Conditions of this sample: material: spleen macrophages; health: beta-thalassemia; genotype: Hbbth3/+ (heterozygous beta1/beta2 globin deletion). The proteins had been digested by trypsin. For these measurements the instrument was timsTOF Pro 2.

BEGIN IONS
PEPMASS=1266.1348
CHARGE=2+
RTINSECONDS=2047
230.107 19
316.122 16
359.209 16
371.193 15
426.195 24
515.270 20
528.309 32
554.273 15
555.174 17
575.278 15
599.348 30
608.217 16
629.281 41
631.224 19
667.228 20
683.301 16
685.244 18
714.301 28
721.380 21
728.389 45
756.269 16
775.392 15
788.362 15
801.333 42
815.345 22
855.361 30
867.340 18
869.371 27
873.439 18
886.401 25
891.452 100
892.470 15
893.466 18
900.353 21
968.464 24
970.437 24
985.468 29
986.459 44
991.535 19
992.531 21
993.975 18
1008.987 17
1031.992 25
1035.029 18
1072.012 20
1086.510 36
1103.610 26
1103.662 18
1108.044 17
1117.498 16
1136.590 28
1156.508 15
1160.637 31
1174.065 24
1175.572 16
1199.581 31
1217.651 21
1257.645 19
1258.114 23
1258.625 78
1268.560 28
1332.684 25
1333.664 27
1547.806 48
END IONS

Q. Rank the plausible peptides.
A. AISNNEADAVTLDGGLVYEAGLKPN, confident, 99%

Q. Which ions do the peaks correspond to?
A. 316.12 -> int. SNN, 371.19 -> int. EAGL, 528.31 -> y5, 599.35 -> y6, 629.28 -> b6, 683.30 -> b7-NH3, 728.39 -> y7, 815.35 -> b8, 869.37 -> b9-NH3, 873.44 -> y8-H2O, 886.40 -> b9, 891.45 -> y8, 985.47 -> b10, 1086.51 -> b11, 1103.61 -> y10, 1160.64 -> y11, 1174.07 -> y23^2, 1199.58 -> b12, 1217.65 -> y12, 1257.65 -> precursor-NH3^2, 1332.68 -> y13

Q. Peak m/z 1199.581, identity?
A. Ion b12 is the peak at m/z 1199.581: the first 12 residues (AISNNEADAVTL), charge 1+.